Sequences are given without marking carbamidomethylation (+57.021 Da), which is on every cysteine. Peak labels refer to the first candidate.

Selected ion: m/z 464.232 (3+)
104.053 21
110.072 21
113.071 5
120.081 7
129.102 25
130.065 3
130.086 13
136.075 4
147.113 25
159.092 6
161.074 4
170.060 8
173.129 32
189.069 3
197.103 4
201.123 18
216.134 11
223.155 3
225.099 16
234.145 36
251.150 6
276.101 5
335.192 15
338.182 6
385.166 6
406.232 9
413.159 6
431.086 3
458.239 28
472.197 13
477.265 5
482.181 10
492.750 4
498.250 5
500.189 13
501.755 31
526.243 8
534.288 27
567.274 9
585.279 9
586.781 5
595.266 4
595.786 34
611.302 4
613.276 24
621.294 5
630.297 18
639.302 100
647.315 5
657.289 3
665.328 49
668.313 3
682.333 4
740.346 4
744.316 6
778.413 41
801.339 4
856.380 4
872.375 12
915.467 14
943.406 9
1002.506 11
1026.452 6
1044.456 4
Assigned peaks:
- 104.053: immonium M
- 110.072: immonium H
- 129.102: y1-H2O
- 130.086: y1-NH3
- 147.113: y1
- 161.074: int(GM-CO)
- 173.129: a2
- 189.069: int(GM)
- 197.103: int(SH-CO)
- 201.123: b2
- 216.134: y2-H2O
- 223.155: int(HL-CO)
- 225.099: int(SH)
- 234.145: y2
- 251.150: int(HL)
- 276.101: int(SGM)
- 335.192: y3
- 338.182: int(SHL)
- 406.232: y4
- 413.159: int(GMSH)
- 458.239: y9^2
- 477.265: y5
- 492.750: y10-H2O^2
- 501.755: y10^2
- 534.288: y6
- 567.274: y11^2
- 585.279: a6
- 586.781: y12-H2O^2
- 595.266: b6-H2O
- 595.786: y12^2
- 613.276: b6
- 630.297: y13-H2O^2
- 639.302: y13^2
- 647.315: y7-H2O
- 665.328: y7
- 778.413: y8
- 915.467: y9
- 1002.506: y10
Leading candidate: ISGMSHLMGAATSK, 0.99
Mods: none
Theoretical neutral mass: 1389.6745 Da
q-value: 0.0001
Source protein: Elongation factor G (EHO51_02970, A0A3G8M1I0)
Residues: 348-361
Order taken from the database: none

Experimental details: Sample origin: Methylocystis hydrogenophila. Experimental condition: strain: SC2; material: cells. Digestion protease: trypsin. Instrument used: Q Exactive.